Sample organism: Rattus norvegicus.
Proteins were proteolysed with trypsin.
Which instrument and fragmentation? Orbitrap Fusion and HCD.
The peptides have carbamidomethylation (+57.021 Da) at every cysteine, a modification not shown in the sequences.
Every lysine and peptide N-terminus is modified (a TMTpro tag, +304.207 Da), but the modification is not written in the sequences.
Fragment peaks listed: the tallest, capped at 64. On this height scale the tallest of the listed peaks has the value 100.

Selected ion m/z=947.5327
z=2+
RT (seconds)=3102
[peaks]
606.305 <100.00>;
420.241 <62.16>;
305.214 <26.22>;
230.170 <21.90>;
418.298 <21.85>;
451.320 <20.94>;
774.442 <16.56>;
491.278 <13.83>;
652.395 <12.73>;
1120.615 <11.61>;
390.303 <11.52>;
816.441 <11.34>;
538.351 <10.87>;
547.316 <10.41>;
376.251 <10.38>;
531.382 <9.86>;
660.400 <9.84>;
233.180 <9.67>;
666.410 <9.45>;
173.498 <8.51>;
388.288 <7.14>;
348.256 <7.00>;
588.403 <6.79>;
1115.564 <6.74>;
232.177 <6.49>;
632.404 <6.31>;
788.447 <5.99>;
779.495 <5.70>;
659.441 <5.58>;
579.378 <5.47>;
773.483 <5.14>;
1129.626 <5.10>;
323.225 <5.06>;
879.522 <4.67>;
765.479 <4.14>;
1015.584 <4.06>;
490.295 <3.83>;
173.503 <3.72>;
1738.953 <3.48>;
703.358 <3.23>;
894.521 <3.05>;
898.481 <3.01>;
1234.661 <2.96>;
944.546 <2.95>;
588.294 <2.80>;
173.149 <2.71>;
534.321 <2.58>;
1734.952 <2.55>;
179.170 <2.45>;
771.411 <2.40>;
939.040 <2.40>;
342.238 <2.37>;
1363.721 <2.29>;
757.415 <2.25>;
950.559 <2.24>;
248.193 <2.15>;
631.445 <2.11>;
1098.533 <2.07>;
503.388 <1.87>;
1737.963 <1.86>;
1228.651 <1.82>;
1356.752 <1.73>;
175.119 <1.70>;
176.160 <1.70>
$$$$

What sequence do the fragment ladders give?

At charge 2+, a precursor m/z of 947.5327 gives a neutral mass of 1893.051 Da.

y series from the C-terminal end, starting value H2O + H+ (19.018):
y1 451.320: +432.302 = K(+304.21)
y2 579.378: +128.058 = Q
y3 666.410: +87.032 = S
y4 779.495: +113.085 = L/I
y5 894.521: +115.026 = D
y7 1120.615: +226.094 = a mass that would fit E + P
y8 1234.661: +114.046 = N
Between the last y ion and the whole peptide (MH+): 659.40 = a gap, not read here

b series, read from the N-terminus, starting from a proton (1.007):
b1 376.251: +375.244 = A with the terminal +304.21
b2 490.295: +114.044 = N
b3 547.316: +57.021 = G
b4 660.400: +113.084 = L/I
b5 774.442: +114.042 = N
b? 1115.564: +341.122 = a gap, not read here
b? 1228.651: +113.087 = L/I
Subtracting water and the last b ion from MH+: 647.40 = a gap, not read here

Partial sequence: ANGLN<226.094>DLSQK. Read L as L or I.

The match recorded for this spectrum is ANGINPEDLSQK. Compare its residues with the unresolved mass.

- PE: calculated 226.095, observed 226.094
Peptide mass: 1893.045 Da (calculated).

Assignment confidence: 0.99
Assigned peaks: [(305.21, "cleaved tag"), (348.26, "a1"), (376.25, "b1"), (451.32, "y1"), (490.30, "b2"), (547.32, "b3"), (579.38, "y2"), (632.40, "a4"), (660.40, "b4"), (666.41, "y3"), (757.42, "b5-17"), (774.44, "b5"), (779.50, "y4"), (894.52, "y5"), (1098.53, "b8-17"), (1115.56, "b8"), (1120.62, "y7"), (1228.65, "b9"), (1234.66, "y8")]